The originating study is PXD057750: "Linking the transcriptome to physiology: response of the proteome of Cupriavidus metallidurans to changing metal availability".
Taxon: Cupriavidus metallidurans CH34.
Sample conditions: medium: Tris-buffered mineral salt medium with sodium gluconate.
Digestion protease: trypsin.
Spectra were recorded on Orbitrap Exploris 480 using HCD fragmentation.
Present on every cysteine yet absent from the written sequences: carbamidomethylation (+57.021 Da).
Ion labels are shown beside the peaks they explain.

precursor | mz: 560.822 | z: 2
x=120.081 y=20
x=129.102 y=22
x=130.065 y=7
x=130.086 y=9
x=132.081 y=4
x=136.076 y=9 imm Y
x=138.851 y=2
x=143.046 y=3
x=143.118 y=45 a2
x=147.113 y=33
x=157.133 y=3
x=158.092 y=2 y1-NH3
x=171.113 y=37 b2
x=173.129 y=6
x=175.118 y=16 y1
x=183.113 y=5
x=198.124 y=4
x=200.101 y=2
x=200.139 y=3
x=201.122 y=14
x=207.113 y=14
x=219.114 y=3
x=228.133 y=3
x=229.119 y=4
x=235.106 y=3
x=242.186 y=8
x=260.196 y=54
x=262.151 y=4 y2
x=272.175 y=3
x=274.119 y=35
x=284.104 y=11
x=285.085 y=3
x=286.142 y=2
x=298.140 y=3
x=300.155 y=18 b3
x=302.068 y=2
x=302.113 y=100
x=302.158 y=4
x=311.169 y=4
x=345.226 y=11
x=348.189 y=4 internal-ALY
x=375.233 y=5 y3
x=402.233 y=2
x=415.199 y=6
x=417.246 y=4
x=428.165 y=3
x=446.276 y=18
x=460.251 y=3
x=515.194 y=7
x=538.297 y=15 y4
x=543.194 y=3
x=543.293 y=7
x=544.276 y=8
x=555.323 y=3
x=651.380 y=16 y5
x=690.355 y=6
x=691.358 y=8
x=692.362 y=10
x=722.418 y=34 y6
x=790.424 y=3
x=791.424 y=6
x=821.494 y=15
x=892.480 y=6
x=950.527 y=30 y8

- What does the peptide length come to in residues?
  Number of residues: 10.

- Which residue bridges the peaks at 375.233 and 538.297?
  Here the gap is 163.064, a match for tyrosine (Y) with its residue mass of 163.063.

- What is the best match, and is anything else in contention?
  1. AVEVALYLSR | 99%

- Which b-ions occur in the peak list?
  b2 and b3.

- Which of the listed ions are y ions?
  y1, y2, y3, y4, y5, y6 and y8.

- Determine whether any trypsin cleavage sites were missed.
  No.

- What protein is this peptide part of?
  Phosphoglycerate mutase 2 protein (gpmB, Q1LRC0), residues 140 to 149.